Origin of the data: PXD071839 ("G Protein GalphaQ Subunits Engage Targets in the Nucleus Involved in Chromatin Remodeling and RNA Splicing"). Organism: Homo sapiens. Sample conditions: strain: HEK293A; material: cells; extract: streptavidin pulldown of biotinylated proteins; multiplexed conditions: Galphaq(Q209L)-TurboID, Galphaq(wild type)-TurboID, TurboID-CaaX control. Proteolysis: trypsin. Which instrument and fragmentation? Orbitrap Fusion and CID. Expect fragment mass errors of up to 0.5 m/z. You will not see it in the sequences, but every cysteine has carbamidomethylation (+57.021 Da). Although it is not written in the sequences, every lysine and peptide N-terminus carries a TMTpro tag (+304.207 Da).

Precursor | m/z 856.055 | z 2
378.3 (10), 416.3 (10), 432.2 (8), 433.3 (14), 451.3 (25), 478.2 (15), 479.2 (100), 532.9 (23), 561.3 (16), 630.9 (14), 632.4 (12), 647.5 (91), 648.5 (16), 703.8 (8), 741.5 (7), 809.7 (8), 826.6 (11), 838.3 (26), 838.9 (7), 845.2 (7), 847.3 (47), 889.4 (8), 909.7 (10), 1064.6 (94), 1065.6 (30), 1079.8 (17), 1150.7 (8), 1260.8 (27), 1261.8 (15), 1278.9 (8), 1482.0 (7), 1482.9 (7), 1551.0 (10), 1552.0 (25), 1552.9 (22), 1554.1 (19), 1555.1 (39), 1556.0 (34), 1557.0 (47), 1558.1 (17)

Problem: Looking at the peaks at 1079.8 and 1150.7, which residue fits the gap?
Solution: With a residue mass of 71.0, alanine (A) matches the gap of 70.9.

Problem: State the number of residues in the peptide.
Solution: Number of residues: 7.

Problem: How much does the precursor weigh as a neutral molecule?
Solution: Neutral mass = 2 × (m/z − 1.00728) = 1710.095 Da.

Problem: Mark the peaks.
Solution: y1 (451.3) | y3 (647.5) | y4 (1079.8) | y5 (1150.7) | y6 (1278.9) | b2 (561.3) | b3 (632.4) | b4 (1064.6) | b4++ (532.9) | b6 (1260.8) | b6++ (630.9) | b1 or y1-H2O (433.3) | p-H2O++ (847.3) | y3 iso1 (648.5) | b4 iso1 (1065.6)

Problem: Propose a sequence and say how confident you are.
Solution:
1. QQAKPVK | 98%

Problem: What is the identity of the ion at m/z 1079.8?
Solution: Identity of m/z 1079.8: y4 - the last 4 residues (KPVK), charge 1+.

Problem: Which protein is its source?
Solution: Hepatoma-derived growth factor-related protein 2 (HDGFL2, Q7Z4V5), residues 440 to 446.